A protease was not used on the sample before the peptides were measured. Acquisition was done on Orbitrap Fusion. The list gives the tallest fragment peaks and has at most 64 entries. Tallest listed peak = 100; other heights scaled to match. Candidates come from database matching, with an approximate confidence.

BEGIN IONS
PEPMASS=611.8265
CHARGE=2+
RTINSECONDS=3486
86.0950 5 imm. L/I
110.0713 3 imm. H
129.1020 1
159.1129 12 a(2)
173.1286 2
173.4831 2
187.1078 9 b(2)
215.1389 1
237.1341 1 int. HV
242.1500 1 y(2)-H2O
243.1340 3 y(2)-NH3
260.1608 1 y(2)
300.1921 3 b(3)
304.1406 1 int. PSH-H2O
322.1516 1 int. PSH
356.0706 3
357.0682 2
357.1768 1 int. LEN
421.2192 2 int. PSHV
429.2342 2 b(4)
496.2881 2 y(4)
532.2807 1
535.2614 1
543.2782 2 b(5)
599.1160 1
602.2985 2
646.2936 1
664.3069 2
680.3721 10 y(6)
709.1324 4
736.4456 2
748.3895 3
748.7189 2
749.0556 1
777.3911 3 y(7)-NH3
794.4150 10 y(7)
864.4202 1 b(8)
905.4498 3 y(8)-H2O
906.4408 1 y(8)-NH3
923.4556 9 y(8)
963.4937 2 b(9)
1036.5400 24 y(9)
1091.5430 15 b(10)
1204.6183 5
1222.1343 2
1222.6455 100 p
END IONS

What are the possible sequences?
SVLENPSHVQL
Certainty: 99%